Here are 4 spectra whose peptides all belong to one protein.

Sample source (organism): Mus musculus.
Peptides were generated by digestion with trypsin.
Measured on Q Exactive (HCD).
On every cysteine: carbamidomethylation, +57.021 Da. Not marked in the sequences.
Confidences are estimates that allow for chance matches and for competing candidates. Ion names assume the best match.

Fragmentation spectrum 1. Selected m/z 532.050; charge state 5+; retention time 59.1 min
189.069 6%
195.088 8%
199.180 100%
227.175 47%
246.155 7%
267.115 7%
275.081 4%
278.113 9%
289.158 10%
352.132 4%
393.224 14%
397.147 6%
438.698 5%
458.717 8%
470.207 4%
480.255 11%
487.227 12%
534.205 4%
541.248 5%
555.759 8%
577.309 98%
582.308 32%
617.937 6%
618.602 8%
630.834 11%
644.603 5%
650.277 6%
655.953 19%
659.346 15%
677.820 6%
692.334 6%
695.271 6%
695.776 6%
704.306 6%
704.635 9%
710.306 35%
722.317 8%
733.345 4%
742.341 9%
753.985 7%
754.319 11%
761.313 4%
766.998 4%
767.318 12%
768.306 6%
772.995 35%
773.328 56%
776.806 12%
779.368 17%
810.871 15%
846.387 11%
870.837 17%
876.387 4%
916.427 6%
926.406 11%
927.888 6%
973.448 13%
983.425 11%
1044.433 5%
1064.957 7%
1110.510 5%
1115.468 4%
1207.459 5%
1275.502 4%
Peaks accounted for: 246.155 y2 +AR, 393.224 y3 +F, 480.255 y4 +S, 577.309 y5 +P, 289.158 y5++, 692.334 y6 +D, 779.368 y7 +S, 916.427 y8 +H, 458.717 y8++, 973.448 y9 +G, 487.227 y9++, 1110.510 y10 +H, 555.759 y10++, 677.820 y12++ +ML, 742.341 y13++ +E, 810.871 y14++ +H, 846.387 y15++ +A, 926.406 y16++ +C, 617.937 y16+++, 983.425 y17++ +N, 655.953 y17+++, 1064.957 y18++ +Y, 710.306 y18+++, 753.985 y19+++ +M, 772.995 y20+++ +G, 227.175 b2 +IL, 199.180 a2, 189.069 internal GM, 195.088 internal HG, 275.081 internal NC, 278.113 internal YN, 352.132 internal GMY, 397.147 internal GHSD, 754.319 y19+++ isotope, 773.328 y20+++ isotope
Top hit: ILIGMYNCAHEMLHGHSDPSFAR [secure]

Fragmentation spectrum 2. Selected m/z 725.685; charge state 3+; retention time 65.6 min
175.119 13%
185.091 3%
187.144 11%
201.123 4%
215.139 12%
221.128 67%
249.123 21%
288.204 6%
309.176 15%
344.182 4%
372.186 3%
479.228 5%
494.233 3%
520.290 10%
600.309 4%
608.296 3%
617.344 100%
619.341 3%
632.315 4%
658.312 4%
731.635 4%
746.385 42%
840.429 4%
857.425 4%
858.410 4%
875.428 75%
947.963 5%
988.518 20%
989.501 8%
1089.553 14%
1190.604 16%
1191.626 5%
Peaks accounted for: 175.119 y1 +R, 288.204 y2 +L, 520.290 y4 +TM, 617.344 y5 +P, 309.176 y5++, 746.385 y6 +E, 875.428 y7 +E, 988.518 y8 +L, 1089.553 y9 +T, 1190.604 y10 +T, 249.123 b2 +TF, 600.309 y5-NH3, 857.425 y7-H2O, 858.410 y7-NH3, 221.128 a2, 187.144 internal TL-CO, 215.139 internal TL, 344.182 internal TLE, 372.186 internal EK(gg)
Top hit: TFEK(gg)M(ox)FATTLEEPTMLR [secure]

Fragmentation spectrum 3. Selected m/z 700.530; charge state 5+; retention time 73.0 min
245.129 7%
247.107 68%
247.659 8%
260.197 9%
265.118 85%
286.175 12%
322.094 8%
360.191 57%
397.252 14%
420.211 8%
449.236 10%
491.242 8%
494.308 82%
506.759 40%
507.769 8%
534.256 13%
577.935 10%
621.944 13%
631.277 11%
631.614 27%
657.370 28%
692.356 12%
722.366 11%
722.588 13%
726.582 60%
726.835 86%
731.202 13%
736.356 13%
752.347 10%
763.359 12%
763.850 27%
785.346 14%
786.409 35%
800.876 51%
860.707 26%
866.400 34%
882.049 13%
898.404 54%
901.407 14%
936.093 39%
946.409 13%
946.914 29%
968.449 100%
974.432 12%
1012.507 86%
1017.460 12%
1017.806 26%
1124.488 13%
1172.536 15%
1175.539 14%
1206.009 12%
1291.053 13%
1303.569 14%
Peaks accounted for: 260.197 y2 +LK, 397.252 y3 +H, 494.308 y4 +P, 247.659 y4++, 657.370 y5 +Y, 786.409 y6 +E, 1012.507 y8 +PE, 506.759 y8++, 1172.536 y9 +C, 1303.569 y10 +M, 785.346 y12++ +HE, 860.707 y20+++, 898.404 y21+++ +I, 936.093 y22+++ +L, 968.449 y23+++ +P, 1017.460 y24+++ +F, 265.118 b2 +YT, 449.236 b4 +IA, 974.432 y15-H2O++, 247.107 b2-H2O, 360.191 b3-H2O, 245.129 internal FP, 286.175 internal TIA, 692.356 internal PLICAH
Top hit: YTIAFPLICAHFVHCVHEMCPEEYPHLK [secure]

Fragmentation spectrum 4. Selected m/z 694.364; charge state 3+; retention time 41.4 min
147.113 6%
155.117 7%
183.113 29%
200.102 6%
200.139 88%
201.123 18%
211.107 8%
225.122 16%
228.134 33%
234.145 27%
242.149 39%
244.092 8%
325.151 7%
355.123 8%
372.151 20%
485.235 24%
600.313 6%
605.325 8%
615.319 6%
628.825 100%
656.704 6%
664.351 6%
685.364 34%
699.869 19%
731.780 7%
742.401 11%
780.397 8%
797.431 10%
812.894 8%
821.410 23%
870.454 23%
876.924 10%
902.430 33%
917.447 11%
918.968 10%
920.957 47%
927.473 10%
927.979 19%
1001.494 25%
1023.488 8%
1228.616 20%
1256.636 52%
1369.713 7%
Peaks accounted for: 147.113 y1 +K, 234.145 y2 +S, 780.397 y7, 917.447 y8 +H, 1256.636 y10 +PK(gg), 628.825 y10++, 1369.713 y11 +L, 685.364 y11++, 870.454 y14++ +EQL, 927.473 y15++ +N, 228.134 b2 +NL, 797.431 y13-NH3++, 918.968 y15-NH3++, 211.107 b2-NH3, 325.151 b3-NH3, 200.139 a2, 183.113 internal IS-H2O, 201.123 internal IS, 242.149 internal QL, 244.092 internal NE, 372.151 internal NEQ, 485.235 internal LNEQ, 927.979 y15++ isotope
Top hit: NLNEQLLPK(gg)HCATTISK [secure]

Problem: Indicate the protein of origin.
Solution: Nck-associated protein 1-like (Nckap1l, Q8K1X4).

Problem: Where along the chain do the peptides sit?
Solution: ILIGMYNCAHEMLHGHSDPSFAR (153-175), TFEKMFATTLEEPTMLR (547-563), YTIAFPLICAHFVHCVHEMCPEEYPHLK (564-591), NLNEQLLPKHCATTISK (622-638).

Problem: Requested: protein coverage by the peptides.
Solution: Of the 1134 residues in the protein, the peptides cover 85, or 7%.